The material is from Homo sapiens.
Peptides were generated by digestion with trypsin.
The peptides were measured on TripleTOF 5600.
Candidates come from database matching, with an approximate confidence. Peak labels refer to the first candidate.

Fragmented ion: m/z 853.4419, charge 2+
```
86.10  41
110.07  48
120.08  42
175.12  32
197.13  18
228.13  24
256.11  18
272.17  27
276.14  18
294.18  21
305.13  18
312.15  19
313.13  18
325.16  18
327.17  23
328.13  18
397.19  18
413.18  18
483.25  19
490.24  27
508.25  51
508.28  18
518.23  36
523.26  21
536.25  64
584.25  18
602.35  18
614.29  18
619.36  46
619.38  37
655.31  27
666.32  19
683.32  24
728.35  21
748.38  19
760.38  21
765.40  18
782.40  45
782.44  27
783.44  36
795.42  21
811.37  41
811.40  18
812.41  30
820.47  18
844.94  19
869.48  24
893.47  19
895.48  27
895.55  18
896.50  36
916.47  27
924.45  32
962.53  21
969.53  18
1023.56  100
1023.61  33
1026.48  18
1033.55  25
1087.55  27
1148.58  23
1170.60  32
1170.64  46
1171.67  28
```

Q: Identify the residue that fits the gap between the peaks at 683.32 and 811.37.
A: The observed gap, 128.05, agrees with the residue mass of glutamine (Q), 128.06.

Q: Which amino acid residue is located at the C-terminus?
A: Arginine, written R.

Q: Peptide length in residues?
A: Residue count: 14.

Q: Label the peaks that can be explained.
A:
imm(L/I): 86.10
imm(H): 110.07
imm(F): 120.08
y1: 175.12
a2: 197.13
b3: 312.15
b7-18^2: 397.19
b5-18: 518.23
b5: 536.25
y5: 619.36
b11^2: 666.32
b6: 683.32
y6-17: 765.40
b7: 811.37
p-17^2: 844.94
b8: 924.45
y8: 1023.56
y9: 1170.64

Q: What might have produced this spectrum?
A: [Gln->pyro-Glu]-QLSSHFQIYPFSLR, firm, 99%